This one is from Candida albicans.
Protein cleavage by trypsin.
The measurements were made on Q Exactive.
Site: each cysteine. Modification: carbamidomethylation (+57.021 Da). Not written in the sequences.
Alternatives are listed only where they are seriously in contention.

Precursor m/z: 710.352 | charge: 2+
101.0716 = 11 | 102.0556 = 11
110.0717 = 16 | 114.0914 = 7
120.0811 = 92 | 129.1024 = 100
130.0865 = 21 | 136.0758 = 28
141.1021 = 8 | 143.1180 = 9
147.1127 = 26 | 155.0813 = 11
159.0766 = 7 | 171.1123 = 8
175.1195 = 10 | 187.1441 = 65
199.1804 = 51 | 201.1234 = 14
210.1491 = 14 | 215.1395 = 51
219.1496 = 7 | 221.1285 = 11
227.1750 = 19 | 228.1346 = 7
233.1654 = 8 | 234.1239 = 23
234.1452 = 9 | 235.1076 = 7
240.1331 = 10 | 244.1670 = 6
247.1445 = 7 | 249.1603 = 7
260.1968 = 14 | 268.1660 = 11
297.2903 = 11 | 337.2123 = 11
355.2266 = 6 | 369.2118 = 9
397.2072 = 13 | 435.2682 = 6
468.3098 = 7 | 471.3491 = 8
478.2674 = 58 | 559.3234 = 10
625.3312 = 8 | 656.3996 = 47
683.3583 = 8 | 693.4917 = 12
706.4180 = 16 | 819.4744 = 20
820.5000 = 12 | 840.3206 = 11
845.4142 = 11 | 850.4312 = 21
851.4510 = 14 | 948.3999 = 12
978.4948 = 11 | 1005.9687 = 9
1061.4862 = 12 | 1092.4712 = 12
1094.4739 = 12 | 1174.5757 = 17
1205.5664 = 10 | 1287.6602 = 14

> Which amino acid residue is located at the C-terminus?
Residue: lysine (K).

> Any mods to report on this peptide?
Modifications to report: none.

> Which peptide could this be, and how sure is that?
TLLSCYGFPFSK 0.99

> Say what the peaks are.
120.0811  immonium F
129.1024  y1-H2O
130.0865  y1-NH3
136.0758  immonium Y
147.1127  y1
187.1441  a2
215.1395  b2
234.1452  y2
478.2674  y4
625.3312  y5
845.4142  y7
1092.4712  y9
1205.5664  y10